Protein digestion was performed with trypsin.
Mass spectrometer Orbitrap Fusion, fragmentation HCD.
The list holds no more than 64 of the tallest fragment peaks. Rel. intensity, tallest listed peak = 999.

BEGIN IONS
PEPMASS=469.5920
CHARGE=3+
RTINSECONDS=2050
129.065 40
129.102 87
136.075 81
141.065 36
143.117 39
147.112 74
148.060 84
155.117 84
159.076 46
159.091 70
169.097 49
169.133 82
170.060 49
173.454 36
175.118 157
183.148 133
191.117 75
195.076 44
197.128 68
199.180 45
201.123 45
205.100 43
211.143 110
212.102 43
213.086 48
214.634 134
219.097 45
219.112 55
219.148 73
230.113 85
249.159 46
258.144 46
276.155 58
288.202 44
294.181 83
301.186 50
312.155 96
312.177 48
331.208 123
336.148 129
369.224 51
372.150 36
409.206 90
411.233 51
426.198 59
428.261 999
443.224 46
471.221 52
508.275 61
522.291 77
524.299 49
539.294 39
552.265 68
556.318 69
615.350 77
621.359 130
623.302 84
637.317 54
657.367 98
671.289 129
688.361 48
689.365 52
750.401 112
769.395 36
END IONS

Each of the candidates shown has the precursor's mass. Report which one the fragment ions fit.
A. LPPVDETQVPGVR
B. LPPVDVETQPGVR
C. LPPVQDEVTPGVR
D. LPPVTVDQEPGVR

LPPVDVETQPGVR, candidate B. Series b and y, matched ions: 6 for A, 10 for B, 5 for C and 5 for D.

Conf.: 0.99
Marked peaks:
  175.12 y1+
  331.21 y3+
  428.26 y4+
  214.63 y4++
  556.32 y5+
  657.37 y6+
  211.14 b2+
  522.29 b5+
  621.36 b6+
  750.40 b7+
  411.23 y4-NH3+
  539.29 y5-NH3+
  183.15 a2+
  169.13 internal-PV-CO
  197.13 internal-PV
  212.10 internal-TQ-H2O
  230.11 internal-TQ
  294.18 internal-PPV
  312.16 internal-PVD
  409.21 internal-PPVD
  508.28 internal-PPVDV
  637.32 internal-PPVDVE